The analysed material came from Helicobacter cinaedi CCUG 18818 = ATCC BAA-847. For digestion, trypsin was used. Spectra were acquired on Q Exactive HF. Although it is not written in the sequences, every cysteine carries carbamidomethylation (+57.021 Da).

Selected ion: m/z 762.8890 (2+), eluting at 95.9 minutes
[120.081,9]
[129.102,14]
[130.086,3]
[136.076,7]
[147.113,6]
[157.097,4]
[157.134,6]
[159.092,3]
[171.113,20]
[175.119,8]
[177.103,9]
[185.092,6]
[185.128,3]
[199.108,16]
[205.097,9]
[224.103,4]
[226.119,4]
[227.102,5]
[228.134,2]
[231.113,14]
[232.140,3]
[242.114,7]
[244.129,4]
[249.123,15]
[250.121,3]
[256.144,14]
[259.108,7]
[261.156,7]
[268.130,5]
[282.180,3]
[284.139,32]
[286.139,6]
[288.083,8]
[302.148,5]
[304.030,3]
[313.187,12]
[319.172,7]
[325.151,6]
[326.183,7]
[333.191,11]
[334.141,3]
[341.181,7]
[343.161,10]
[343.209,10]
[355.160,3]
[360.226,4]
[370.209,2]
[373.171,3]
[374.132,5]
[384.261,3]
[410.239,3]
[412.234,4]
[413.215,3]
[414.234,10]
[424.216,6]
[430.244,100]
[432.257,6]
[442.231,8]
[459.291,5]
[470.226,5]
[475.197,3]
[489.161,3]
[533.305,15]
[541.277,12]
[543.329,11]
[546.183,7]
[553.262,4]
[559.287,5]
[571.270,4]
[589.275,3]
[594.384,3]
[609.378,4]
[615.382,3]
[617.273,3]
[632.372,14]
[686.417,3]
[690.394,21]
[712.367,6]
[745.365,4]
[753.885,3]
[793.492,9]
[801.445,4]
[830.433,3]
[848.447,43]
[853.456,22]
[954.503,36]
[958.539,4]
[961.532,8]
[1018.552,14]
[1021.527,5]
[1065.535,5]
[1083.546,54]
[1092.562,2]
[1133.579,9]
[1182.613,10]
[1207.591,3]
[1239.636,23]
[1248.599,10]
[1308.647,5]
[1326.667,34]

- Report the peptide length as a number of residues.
  Length: 14 residues.

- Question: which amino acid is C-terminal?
  That is arginine (R).

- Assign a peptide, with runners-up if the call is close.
  TPSGVETYFLSPAR
Estimated probability: 0.99

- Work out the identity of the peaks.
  {"y1 +R": 175.119, "y3 +PA": 343.209, "y4 +S": 430.244, "y5 +L": 543.329, "y6 +F": 690.394, "y7 +Y": 853.456, "y8 +T": 954.503, "y9 +E": 1083.546, "y10 +V": 1182.613, "y11 +G": 1239.636, "y12 +S": 1326.667, "y13^2 +P": 712.367, "b2 +TP": 199.108, "b3 +S": 286.139, "b4 +G": 343.161, "b5 +V": 442.231, "b6 +E": 571.270, "y3-17": 326.183, "y4-18": 412.234, "y4-17": 413.215, "y9-18": 1065.535, "y12-18": 1308.647, "b3-18": 268.130, "b4-18": 325.151, "b5-18": 424.216, "b6-18": 553.262, "a2": 171.113, "a5": 414.234, "prec-18^2": 753.885, "GV-28 internal": 129.102, "GV internal": 157.097, "PS internal": 185.092, "PSG-18 internal": 224.103, "SGV-18 internal": 226.119, "PSG internal": 242.114, "SGV internal": 244.129, "PSGV internal": 341.181, "SGVE internal": 373.171, "PSGVE internal": 470.226, "immonium F": 120.081, "immonium Y": 136.076}

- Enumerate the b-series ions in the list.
  b2, b3, b4, b5 and b6.